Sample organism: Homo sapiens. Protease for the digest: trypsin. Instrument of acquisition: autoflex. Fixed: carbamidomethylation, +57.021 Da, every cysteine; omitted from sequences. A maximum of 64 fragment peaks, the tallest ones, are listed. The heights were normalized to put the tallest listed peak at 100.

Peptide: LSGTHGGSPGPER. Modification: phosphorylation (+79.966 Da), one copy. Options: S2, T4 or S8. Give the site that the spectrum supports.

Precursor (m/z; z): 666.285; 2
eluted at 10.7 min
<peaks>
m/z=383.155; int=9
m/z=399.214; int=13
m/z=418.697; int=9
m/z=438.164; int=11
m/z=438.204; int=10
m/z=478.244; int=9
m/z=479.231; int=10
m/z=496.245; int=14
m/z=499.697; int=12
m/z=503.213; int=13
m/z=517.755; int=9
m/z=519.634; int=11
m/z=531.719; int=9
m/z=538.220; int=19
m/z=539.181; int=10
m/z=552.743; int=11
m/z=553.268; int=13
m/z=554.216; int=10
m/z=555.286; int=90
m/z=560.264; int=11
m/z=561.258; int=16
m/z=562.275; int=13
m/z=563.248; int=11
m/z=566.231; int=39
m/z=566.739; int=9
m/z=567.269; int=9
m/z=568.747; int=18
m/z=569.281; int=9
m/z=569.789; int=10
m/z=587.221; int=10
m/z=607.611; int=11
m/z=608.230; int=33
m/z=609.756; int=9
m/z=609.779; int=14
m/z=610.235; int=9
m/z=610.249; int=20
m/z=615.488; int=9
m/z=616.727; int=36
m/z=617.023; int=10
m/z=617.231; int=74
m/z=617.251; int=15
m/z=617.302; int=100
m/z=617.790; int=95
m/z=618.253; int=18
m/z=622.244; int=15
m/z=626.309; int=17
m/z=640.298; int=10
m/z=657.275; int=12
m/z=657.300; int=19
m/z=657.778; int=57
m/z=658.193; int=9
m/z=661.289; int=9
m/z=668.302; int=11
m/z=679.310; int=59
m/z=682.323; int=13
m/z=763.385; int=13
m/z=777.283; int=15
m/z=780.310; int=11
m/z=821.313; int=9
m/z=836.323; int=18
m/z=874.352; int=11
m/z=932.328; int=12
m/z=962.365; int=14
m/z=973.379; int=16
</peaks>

The modification must be on S8, not on T4, to fit b5 at 496.245, y8 at 836.323 and y9 at 973.379. With the modification on S8 there is a fit to y11²⁺ at 566.231, y8 at 836.323 and y9 at 973.379; with it on S2 there is not. The modification is placed on S8, which gives LSGTHGGS[Phospho]PGPER.

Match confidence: 99%
Fragment matches:
* 555.286 = y5
* 836.323 = y8
* 973.379 = y9
* 566.231 = y11²⁺
* 609.756 = y12²⁺
* 496.245 = b5
* 553.268 = b6
* 777.283 = b8
* 874.352 = b9
* 438.204 = y9-H3PO4²⁺
* 478.244 = b5-H2O
* 679.310 = b8-H3PO4
* 617.302 = p-H3PO4²⁺
* 657.275 = p-H2O²⁺
* 657.778 = p-NH3²⁺